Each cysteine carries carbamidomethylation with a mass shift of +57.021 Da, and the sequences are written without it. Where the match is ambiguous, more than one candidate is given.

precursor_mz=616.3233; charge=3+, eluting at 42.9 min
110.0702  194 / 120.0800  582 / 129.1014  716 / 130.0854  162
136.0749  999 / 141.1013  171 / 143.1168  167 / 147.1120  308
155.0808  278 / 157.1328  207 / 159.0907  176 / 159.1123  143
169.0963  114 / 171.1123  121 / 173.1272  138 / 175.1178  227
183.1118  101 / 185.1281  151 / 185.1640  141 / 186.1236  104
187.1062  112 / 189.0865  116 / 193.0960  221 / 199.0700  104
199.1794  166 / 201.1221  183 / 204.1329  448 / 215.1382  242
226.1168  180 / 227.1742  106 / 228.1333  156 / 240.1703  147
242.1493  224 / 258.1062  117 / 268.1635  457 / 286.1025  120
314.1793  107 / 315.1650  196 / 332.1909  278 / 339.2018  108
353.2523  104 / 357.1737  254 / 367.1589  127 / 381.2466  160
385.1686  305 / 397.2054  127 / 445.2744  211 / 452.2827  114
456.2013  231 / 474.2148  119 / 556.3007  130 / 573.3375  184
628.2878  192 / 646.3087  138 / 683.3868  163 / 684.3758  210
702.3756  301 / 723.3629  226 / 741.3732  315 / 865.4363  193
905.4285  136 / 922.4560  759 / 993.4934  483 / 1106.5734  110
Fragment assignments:
y1 +K	147.1120
y2 +G	204.1329
y3 +Q	332.1909
y4 +L	445.2744
y5 +Q	573.3375
y6 +E	702.3756
y7 +Y	865.4363
y8 +G	922.4560
y9 +A	993.4934
y10 +L	1106.5734
b5	474.2148
b7 +PG	628.2878
b8 +L	741.3732
y1-H2O	129.1014
y1-NH3	130.0854
y2-H2O	186.1236
y2-NH3	187.1062
y3-H2O	314.1793
y3-NH3	315.1650
y5-NH3	556.3007
y8-NH3	905.4285
b2-H2O	199.0700
b3-H2O	286.1025
b4-H2O	385.1686
b5-H2O	456.2013
b8-H2O	723.3629
a2	189.0865
AP-CO internal	141.1013
VA-CO internal	143.1168
PG internal	155.0808
LA-CO internal	157.1328
AP internal	169.0963
VA internal	171.1123
LA internal	185.1281
LL-CO internal	199.1794
APG internal	226.1168
LL internal	227.1742
QL internal	242.1493
EQ internal	258.1062
VAP internal	268.1635
APGL internal	339.2018
PGLL internal	381.2466
PGLLA internal	452.2827
immonium Y	136.0749
Putative peptide: ESSVAPGLLAGYEQLQGK
Conf.: very strong, 99%
PTMs: none; Elemental formula: C81H131N21O28; Theoretical neutral mass: 1845.9472 Da; Precursor mass error: +0.4 ppm; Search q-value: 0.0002; Measured neutral mass: 1845.948 Da; Residues whose order the peaks leave open: E1-A5, P6-G7

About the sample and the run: Experimental condition: organism: human gut metagenome; material: feces (ex vivo cultured gut microbiota). The peptides come from proteins digested with trypsin. Instrument used: Orbitrap Exploris 480. Fragmentation used: HCD.